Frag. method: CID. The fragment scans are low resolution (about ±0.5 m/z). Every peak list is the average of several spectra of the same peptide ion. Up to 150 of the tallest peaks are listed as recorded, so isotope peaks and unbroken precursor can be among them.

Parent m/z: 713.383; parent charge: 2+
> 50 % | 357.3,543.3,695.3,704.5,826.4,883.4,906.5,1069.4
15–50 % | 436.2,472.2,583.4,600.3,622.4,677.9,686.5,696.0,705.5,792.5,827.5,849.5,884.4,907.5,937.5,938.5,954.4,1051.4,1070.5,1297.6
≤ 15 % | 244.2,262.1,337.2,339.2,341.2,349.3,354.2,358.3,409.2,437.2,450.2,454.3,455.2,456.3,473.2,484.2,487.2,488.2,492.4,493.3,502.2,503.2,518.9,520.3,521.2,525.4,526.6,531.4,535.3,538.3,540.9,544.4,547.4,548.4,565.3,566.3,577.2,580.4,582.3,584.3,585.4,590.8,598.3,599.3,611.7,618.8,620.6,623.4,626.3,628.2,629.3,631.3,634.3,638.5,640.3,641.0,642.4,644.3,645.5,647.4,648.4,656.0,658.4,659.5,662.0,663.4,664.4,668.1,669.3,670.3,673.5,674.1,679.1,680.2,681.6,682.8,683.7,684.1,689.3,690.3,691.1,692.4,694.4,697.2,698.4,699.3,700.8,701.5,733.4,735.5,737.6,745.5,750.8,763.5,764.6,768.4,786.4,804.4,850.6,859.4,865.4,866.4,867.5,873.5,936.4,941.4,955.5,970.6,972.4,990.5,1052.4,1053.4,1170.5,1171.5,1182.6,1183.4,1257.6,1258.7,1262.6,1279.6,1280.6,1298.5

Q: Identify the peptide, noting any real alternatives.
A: KDLDQPADSVPLK
Conf.: 99%

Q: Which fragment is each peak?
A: 1069.4: y10 or b10 | 704.5: prec-H2O 2+ | 883.4: b8 | 826.4: y8 | 357.3: y3 or b3 | 543.3: y5 | 472.2: b4 | 954.4: y9 | 1297.6: y12 | 827.5: y8 iso1 | 884.4: b8 iso1 | 600.3: b5 | 1051.4: b10-H2O or y10-H2O | 535.3: y10 2+ or b10 2+ | 955.5: y9 iso1 | 936.4: y9-H2O | 582.3: b5-H2O | 1298.5: y12 iso1 | 1279.6: b12 | 339.2: b3-H2O or y3-H2O | 454.3: b4-H2O | 544.4: y5 iso1 | 1182.6: y11 | 1280.6: b12 iso1 | 473.2: b4 iso1 | 866.4: b8-NH3 | 1183.4: y11 iso1 | 768.4: b7 | 658.4: y6 | 865.4: b8-H2O | 244.2: b2 | 867.5: b8-NH3 iso1 | 1262.6: b12-NH3

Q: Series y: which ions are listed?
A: y5, y6, y8, y9, y11 and y12.

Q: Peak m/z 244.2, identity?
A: Assignment for m/z 244.2: b2, i.e. the first 2 residues (KD), charge 1+.